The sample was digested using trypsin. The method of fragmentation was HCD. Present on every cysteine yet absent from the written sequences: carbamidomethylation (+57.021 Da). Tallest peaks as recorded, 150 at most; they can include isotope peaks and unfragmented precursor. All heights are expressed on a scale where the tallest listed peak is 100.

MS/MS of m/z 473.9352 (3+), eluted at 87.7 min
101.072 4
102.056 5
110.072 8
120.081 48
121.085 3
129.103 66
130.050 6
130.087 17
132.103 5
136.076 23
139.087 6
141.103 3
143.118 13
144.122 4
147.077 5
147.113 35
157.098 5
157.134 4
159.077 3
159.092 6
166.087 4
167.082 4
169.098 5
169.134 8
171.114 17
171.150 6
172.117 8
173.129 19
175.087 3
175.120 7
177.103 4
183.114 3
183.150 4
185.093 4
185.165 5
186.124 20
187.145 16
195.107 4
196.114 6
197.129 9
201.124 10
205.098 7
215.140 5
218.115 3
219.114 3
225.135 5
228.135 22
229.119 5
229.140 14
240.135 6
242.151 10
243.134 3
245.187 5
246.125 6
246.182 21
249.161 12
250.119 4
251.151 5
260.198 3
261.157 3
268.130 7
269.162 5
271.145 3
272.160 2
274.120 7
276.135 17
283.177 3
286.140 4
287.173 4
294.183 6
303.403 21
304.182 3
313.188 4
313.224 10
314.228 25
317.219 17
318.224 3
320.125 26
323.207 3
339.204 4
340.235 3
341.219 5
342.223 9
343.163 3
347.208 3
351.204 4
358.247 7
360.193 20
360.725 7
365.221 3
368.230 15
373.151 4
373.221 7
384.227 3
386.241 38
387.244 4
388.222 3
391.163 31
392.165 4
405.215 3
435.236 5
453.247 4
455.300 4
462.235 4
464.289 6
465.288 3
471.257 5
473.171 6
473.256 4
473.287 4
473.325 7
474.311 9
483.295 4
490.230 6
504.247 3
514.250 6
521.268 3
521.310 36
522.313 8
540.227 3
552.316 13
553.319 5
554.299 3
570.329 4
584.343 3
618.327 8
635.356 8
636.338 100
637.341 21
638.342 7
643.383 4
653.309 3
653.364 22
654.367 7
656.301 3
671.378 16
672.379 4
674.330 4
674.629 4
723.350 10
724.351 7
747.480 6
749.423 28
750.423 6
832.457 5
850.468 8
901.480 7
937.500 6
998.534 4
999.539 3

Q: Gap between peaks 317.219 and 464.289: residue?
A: The difference is 147.070, which corresponds to phenylalanine (F), residue mass 147.068.

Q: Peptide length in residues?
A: Residue count: 14.

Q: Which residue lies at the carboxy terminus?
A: The residue is lysine (K).

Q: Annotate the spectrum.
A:
y1 +K	147.113
y2 +V	246.182
y3 +A	317.219
y4 +F	464.289
y5 +G	521.310
y5^2	261.157
y6 +D	636.338
y7 +L	749.423
y8 +T	850.468
y9 +S	937.500
b2 +GK	186.124
b3 +T	287.173
b4 +V	386.241
b5 +P	483.295
b5^2	242.151
b6 +S	570.329
b7 +T	671.378
y1-18	129.103
y1-17	130.087
y6-18	618.327
y8-18	832.457
b2-17	169.098
b3-18	269.162
b4-18	368.230
b6-18	552.316
b7-18	653.364
a4	358.247
a5	455.300
a7	643.383
internal AV-28	143.118
internal PS-28	157.098
internal PS-18	167.082
internal VP-28	169.134
internal AV	171.114
internal TV-28	173.129
internal GF-28	177.103
internal TV-18	183.114
internal PS	185.093
internal TL-28	187.145
internal VP	197.129
internal TV	201.124
internal GF	205.098
internal TL	215.140
internal FA	219.114
internal LD	229.119
internal PST-18	268.130
internal GFA	276.135
internal PST	286.140
internal DGF	320.125
internal DGFA	391.163
internal PSTLD	514.250
Imm-F	120.081
Imm-F isotope	121.085
y3 isotope	318.224
b4 isotope	387.244
internal DGFA isotope	392.165
y5 isotope	522.313
b6-18 isotope	553.319
y6 isotope	637.341
y6 2nd isotope	638.342
b7-18 isotope	654.367
b7 isotope	672.379
y7 isotope	750.423

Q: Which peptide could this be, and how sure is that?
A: GKTVPSTLDGFAVK
Assignment confidence: confident
Next best: none in contention

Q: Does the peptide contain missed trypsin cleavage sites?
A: After K2; 1 in total.